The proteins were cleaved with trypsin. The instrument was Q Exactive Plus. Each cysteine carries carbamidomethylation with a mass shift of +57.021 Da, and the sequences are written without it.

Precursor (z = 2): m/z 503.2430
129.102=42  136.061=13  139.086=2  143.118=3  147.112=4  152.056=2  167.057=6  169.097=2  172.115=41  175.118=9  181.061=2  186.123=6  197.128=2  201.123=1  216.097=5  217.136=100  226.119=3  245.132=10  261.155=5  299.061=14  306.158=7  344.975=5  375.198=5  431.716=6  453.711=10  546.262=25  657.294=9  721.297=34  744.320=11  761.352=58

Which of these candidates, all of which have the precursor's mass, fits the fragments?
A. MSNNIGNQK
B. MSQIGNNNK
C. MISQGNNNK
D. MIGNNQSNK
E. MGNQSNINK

C, i.e. MISQGNNNK. b and y ions that find a matching peak: 1 for A, 4 for B, 6 for C, 4 for D and 2 for E.

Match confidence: 0.99
Annotated peaks: 129.102: y1-H2O | 147.112: y1 | 201.123: int(IS) | 216.097: int(SQ) | 217.136: a2 | 245.132: b2 | 261.155: y2 | 375.198: y3 | 546.262: y5 | 657.294: y6-NH3 | 744.320: y7-NH3 | 761.352: y7